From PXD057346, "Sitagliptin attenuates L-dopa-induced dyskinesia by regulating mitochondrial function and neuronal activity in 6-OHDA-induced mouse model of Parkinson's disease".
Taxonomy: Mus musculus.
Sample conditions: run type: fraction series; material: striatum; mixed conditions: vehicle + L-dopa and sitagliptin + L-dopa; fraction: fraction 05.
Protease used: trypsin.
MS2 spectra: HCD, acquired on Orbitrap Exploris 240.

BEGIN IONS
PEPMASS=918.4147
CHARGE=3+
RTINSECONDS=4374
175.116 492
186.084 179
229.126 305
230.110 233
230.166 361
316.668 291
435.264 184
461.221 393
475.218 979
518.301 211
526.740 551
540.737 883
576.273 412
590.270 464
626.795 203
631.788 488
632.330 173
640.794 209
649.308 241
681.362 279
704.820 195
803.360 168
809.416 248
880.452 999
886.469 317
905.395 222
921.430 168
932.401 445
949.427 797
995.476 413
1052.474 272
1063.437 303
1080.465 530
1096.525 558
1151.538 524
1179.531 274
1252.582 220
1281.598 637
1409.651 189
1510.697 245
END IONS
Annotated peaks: {"880.452": "y7-CH4SO", "475.218": "b6²⁺", "540.737": "b7²⁺", "949.427": "b6", "1281.598": "y11-CH4SO", "1096.525": "y9-CH4SO", "1080.465": "b7", "1151.538": "a8", "175.116": "y1", "631.788": "b9-H2O²⁺", "590.270": "b8²⁺", "932.401": "b6-NH3", "995.476": "y8-CH4SO", "230.166": "whole tag", "1063.437": "b7-NH3", "316.668": "b3²⁺", "681.362": "y5-CH4SO", "1179.531": "b8", "1052.474": "a7", "809.416": "y6-CH4SO", "1510.697": "y13-CH4SO", "230.110": "int. TQ", "905.395": "b14²⁺", "518.301": "y4-CH4SO", "640.794": "b9²⁺", "704.820": "b10²⁺", "1409.651": "y12-CH4SO", "435.264": "y3", "186.084": "int. QG", "632.330": "b3", "803.360": "b5-NH3", "921.430": "a6"}
Peptide call: [TMT6plex]-MRDMGEMVTQGQTDAQYM[Oxidation]FLR (strong)
Mods: a TMT 6/10/11-plex tag on the N-terminus and oxidation on M18; Calculated mass: 2752.2644 Da; Precursor mass error: -15.3 ppm; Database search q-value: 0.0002